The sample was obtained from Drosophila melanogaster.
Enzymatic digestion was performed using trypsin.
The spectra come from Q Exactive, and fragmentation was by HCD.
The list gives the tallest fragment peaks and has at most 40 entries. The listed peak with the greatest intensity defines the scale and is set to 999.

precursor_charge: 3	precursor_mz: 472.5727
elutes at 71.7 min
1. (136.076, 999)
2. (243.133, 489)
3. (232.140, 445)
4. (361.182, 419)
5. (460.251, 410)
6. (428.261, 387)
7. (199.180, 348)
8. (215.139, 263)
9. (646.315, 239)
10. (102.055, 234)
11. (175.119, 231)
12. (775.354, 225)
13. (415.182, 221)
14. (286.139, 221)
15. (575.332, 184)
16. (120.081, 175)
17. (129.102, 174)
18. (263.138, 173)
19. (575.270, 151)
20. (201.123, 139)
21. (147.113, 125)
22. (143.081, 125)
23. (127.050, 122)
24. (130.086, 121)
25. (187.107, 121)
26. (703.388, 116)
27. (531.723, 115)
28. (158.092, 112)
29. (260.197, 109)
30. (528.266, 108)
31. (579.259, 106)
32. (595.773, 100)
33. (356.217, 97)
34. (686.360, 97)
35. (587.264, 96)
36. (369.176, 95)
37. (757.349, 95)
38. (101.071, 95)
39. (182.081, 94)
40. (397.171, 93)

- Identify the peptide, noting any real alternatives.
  {"GDLEIIEADVEGR": "99%"}

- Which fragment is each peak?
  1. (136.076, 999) ?
2. (243.133, 489) ?
3. (232.140, 445) y2
4. (361.182, 419) y3
5. (460.251, 410) y4
6. (428.261, 387) ?
7. (199.180, 348) ?
8. (215.139, 263) ?
9. (646.315, 239) y6
10. (102.055, 234) imm. E
11. (175.119, 231) y1
12. (775.354, 225) y7
13. (415.182, 221) b4
14. (286.139, 221) b3
15. (575.332, 184) ?
16. (120.081, 175) ?
17. (129.102, 174) ?
18. (263.138, 173) ?
19. (575.270, 151) ?
20. (201.123, 139) ?
21. (147.113, 125) ?
22. (143.081, 125) ?
23. (127.050, 122) ?
24. (130.086, 121) ?
25. (187.107, 121) ?
26. (703.388, 116) ?
27. (531.723, 115) ?
28. (158.092, 112) y1-NH3
29. (260.197, 109) ?
30. (528.266, 108) b5
31. (579.259, 106) ?
32. (595.773, 100) ?
33. (356.217, 97) LEI internal
34. (686.360, 97) ?
35. (587.264, 96) ?
36. (369.176, 95) ?
37. (757.349, 95) y7-H2O
38. (101.071, 95) ?
39. (182.081, 94) ?
40. (397.171, 93) b4-H2O

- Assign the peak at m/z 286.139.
  m/z 286.139 is due to b3, that is, the first 3 residues (GDL), charge 1+.

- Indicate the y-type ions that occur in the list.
  y1, y2, y3, y4, y6 and y7.

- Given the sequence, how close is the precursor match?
  The theoretical m/z is 472.5719, which gives an error of +1.6 ppm.

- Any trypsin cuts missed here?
  Zero missed sites.